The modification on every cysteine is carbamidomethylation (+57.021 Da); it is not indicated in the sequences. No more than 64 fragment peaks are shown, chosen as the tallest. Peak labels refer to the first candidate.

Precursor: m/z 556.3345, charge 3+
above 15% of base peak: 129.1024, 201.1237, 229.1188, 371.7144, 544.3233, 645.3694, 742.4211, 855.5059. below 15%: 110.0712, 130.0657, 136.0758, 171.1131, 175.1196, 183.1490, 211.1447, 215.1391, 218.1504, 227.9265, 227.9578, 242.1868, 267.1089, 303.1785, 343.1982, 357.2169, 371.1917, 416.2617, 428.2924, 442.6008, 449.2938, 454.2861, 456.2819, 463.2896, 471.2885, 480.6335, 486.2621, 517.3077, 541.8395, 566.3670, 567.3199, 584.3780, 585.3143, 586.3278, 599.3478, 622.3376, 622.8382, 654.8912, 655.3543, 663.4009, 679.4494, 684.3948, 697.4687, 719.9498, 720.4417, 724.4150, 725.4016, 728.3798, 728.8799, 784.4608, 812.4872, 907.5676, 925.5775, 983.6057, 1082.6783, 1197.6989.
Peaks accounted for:
y1 175.1196
int(LP-CO) 183.1490
a2 201.1237
int(LP) 211.1447
b2 229.1188
int(IK) 242.1868
y2 303.1785
int(KDV) 343.1982
int(IKD) 357.2169
y6^2 371.7144
y3 416.2617
y11^3 442.6008
b8-H2O^2 454.2861
int(IKDV) 456.2819
b8^2 463.2896
y9^2 541.8395
y4 544.3233
b5-H2O 567.3199
y10^2 599.3478
y5 645.3694
y11-NH3^2 654.8912
y11^2 663.4009
b6 684.3948
y12^2 719.9498
y6-H2O 724.4150
y6-NH3 725.4016
y6 742.4211
y13^2 784.4608
b7 812.4872
y7 855.5059
b8-H2O 907.5676
b8 925.5775
y8 983.6057
y9 1082.6783
y10 1197.6989
First choice: VEIKDVKLPTQLQR (very strong)
Mods: none
Elemental formula: C74H131N21O22
Backbone bonds with an ion: 13 of 13
Measured neutral mass: 1665.982 Da
Stretches of unproven order: none

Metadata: The study covers Mus musculus and Heterocephalus glaber. Tissue homogenized in RIPA, SDS-PAGE, gel bands (22-65 kDa) excised, reduced, alkylated, trypsin digested, StageTip cleanup; nanoLC C18 on Orbitrap Exploris 480 with FAIMS (-40/-60 V), DDA top 12. The enzyme used for digestion was trypsin. The instrument was Orbitrap Exploris 480, and the fragmentation method was HCD.